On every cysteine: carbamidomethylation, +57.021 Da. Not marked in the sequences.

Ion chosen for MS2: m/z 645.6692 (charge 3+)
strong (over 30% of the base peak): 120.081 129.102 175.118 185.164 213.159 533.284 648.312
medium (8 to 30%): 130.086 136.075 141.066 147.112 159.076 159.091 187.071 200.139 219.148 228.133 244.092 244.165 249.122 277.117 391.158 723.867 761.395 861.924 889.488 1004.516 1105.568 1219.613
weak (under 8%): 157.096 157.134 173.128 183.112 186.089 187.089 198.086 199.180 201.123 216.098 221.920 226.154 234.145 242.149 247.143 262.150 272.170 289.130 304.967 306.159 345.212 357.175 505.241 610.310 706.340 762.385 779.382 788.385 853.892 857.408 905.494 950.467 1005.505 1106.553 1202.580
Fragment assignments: a2 (185.164), Imm-F (120.081), y4 (533.284), y5 (648.312), b2 (213.159), y1 (175.118), y6 (761.395), int FEN (391.158), int FE (277.117), int FE-28 (249.122), y10 (1219.613), int NL-28 (200.139), int NL (228.133), y7 (889.488), y12^2+ (723.867), y9 (1105.568), y8 (1004.516), y14^2+ (861.924), int EN (244.092), int VF-28 (219.148), y10-17 (1202.580), y2 (306.159), y10^2+ (610.310), y13^2+ (788.385), int NT (216.098), int ENL (357.175), int VF (247.143), y2-17 (289.130), y13-18^2+ (779.382), int NT-18 (198.086)
Candidate: LVFENLNTDKLN[Deamidated]NIMR, 0.98
Monoisotopic mass: 1933.9931 Da
Cleavages seen: 12 of 15
Precursor neutral mass: 1933.986 Da
Order not fixed by the main ion series: L1-V2, N5-L6, N13-I14

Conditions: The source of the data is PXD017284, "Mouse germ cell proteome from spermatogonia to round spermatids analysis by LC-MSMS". Source organism: Mus musculus. Experimental condition: material: male germ cells; fraction: fraction 3. Protease for the digest: trypsin. The mass spectrometer used was Q Exactive HF, with HCD as the fragmentation method.